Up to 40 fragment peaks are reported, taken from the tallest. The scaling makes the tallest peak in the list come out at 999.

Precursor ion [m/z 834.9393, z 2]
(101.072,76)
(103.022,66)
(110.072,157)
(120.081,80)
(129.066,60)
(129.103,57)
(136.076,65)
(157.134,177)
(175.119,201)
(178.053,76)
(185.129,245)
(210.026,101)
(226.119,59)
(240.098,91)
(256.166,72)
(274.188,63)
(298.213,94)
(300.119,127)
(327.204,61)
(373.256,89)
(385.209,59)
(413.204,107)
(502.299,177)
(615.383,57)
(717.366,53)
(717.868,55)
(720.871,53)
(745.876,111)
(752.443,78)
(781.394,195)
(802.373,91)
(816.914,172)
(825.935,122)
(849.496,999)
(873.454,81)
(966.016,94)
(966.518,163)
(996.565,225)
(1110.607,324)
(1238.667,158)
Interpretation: ETSLQNFPHIEVVR [near certain, 99%]
Modified residues: none
Chemical formula: C74H117N21O23
Bonds covered: 10 of 13
Protein match: DNA endonuclease RBBP8 (RBBP8, Q99708)
Measured neutral mass: 1667.864 Da
Peak labels:
(101.072,76) <Imm-Q>
(103.022,66) <?>
(110.072,157) <Imm-H>
(120.081,80) <Imm-F>
(129.066,60) <?>
(129.103,57) <?>
(136.076,65) <?>
(157.134,177) <?>
(175.119,201) <y1>
(178.053,76) <?>
(185.129,245) <?>
(210.026,101) <?>
(226.119,59) <?>
(240.098,91) <?>
(256.166,72) <?>
(274.188,63) <y2>
(298.213,94) <?>
(300.119,127) <b3-H2O>
(327.204,61) <?>
(373.256,89) <y3>
(385.209,59) <?>
(413.204,107) <b4-H2O>
(502.299,177) <y4>
(615.383,57) <y5>
(717.366,53) <?>
(717.868,55) <?>
(720.871,53) <?>
(745.876,111) <?>
(752.443,78) <y6>
(781.394,195) <?>
(802.373,91) <b7-H2O>
(816.914,172) <?>
(825.935,122) <precursor-H2O 2+>
(849.496,999) <y7>
(873.454,81) <?>
(966.016,94) <?>
(966.518,163) <?>
(996.565,225) <y8>
(1110.607,324) <y9>
(1238.667,158) <y10>

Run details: Source organism: Homo sapiens. Recorded for this sample: strain: U2OS; material: cells; method: Q Exactive HF. Peptides were produced with trypsin as the protease. Fragmented by HCD.